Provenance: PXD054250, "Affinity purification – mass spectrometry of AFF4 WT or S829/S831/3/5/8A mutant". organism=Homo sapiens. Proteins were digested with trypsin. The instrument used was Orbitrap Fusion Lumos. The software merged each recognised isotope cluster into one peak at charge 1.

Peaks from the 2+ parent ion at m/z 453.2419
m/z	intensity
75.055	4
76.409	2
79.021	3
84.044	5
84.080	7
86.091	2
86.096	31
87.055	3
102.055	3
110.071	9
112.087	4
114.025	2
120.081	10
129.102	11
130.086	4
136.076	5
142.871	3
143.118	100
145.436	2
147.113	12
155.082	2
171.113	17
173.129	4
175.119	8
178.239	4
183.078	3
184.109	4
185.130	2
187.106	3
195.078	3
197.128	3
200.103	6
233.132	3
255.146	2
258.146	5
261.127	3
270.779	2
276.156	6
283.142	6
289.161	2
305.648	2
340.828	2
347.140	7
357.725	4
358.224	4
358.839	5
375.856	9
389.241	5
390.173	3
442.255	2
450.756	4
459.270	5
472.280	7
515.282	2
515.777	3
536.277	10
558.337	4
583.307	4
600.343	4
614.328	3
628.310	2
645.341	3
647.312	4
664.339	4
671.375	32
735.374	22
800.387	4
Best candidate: GIAQM[+15.9949]LEK (confident)
Mods: oxidation on M5 | Chemical formula: C38H68N10O13S | Calculated monoisotopic mass: 904.4688 Da | Precursor mass error: +0.5 ppm | Share of listed intensity explained: 66% | Bonds covered: 6 of 7 | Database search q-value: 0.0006 | Source protein: Casein kinase II subunit beta (CSNK2B, P67870) | Protein's organism: Homo sapiens | Residues the ladder does not order: G1-I2
Annotated peaks:
* 84.04 = immonium E-H2O
* 84.08 = immonium K-NH3
* 86.10 = immonium L/I
* 102.06 = immonium E
* 129.10 = y1-H2O+
* 130.09 = y1-NH3+
* 143.12 = a2+
* 147.11 = y1+
* 171.11 = b2+
* 185.13 = int IA
* 200.10 = int AQ
* 233.13 = int M[+15.9949]L-CO
* 258.15 = y2-H2O+
* 261.13 = int M[+15.9949]L
* 276.16 = y2+
* 347.14 = int AQM[+15.9949]
* 389.24 = y3+
* 390.17 = int M[+15.9949]LE
* 472.28 = y4-CH4SO+
* 536.28 = y4+
* 647.31 = y5-NH3+
* 664.34 = y5+
* 671.38 = y6-CH4SO+
* 735.37 = y6+